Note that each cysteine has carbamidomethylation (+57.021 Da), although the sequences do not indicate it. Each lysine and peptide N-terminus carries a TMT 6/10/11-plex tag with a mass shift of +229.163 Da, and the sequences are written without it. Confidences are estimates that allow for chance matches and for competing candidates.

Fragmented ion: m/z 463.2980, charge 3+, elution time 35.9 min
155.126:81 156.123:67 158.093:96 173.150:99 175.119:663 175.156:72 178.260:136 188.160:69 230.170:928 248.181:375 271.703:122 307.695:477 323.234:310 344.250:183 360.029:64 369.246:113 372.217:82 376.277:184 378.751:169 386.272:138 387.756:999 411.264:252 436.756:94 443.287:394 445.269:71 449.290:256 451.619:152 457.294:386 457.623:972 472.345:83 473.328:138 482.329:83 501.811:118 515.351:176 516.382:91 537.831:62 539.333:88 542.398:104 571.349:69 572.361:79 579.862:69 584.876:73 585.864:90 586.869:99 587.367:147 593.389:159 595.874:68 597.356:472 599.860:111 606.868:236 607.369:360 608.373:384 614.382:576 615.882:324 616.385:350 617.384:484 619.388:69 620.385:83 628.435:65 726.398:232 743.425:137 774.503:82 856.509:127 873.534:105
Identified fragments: {"y4++": 387.756, "precursor-NH3+++": 457.623, "tag ion": 230.170, "y1": 175.119, "b3": 614.382, "b3++": 307.695, "b3-NH3": 597.356, "precursor-H2O+++": 457.294, "y3++": 323.234, "b4-NH3": 726.398, "y2-NH3": 515.351, "y4-H2O++": 378.751, "b1": 386.272, "b4": 743.425, "b5": 856.509, "y6++": 501.811, "y1-NH3": 158.093, "y5-NH3++": 436.756, "b2-NH3": 482.329, "b4++": 372.217, "y4": 774.503, "y5++": 445.269, "y3-NH3": 628.435}
Peptide candidates:
1. RLDELKR (0.99)
Modified residues: only the fixed ones
Formula: C55[13C]8H112N16[15N]2O16
Monoisotopic mass: 1386.8713 Da
Precursor mass error: +0.6 ppm
Share of listed intensity explained: 53%
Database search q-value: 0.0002
Source protein: ATP synthase F(0) complex subunit e, mitochondrial (Atp5me, G3HED9)
Protein positions: 50-56
Protein's organism: Cricetulus griseus
Observed mass: 1386.872 Da
Order not shown by the fragments: none

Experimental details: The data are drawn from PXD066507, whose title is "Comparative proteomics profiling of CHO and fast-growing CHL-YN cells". The sample originates from Cricetulus griseus. Sample details: tmt channels: CHO-K1-IgG cells, CHL-YN-IgG cells, lung tissue (triplicates); fraction: 12. Peptides were generated by digestion with trypsin. The measurements used Orbitrap Fusion Lumos as the mass spectrometer and HCD for fragmentation.